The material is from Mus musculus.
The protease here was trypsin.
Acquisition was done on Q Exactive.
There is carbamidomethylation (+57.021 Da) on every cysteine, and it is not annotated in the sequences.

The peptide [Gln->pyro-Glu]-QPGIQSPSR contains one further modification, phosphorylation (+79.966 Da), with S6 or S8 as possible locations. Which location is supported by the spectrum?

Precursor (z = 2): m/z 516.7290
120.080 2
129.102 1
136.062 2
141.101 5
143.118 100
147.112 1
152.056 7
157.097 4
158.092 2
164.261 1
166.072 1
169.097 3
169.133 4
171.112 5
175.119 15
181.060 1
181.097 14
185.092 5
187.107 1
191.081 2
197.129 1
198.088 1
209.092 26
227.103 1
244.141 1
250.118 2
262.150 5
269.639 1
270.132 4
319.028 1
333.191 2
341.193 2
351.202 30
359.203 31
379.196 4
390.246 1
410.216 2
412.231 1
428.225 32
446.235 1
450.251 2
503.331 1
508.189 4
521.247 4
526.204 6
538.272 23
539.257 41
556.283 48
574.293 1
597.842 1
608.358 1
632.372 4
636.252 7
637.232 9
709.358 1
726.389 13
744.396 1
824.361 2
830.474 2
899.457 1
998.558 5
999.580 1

The modification is assigned to S6: [Gln->pyro-Glu]-QPGIQS[Phospho]PSR. What is seen for y2 at 262.150 and y3 at 359.203 fits S6 and does not fit S8.

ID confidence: almost certain, 99%
Peaks accounted for: [(143.118, "int. GI-CO"), (157.097, "int. PS-CO"), (158.092, "y1-NH3"), (171.112, "int. GI"), (175.119, "y1"), (181.097, "a2"), (185.092, "int. PS"), (191.081, "b2-H2O"), (209.092, "b2"), (244.141, "y2-H2O"), (262.150, "y2"), (341.193, "y3-H2O"), (351.202, "a4"), (359.203, "y3"), (379.196, "b4"), (428.225, "y4-H3PO4"), (508.189, "y4-H2O"), (526.204, "y4"), (556.283, "y5-H3PO4"), (636.252, "y5-H2O"), (637.232, "y5-NH3"), (726.389, "y7-H3PO4"), (824.361, "y7")]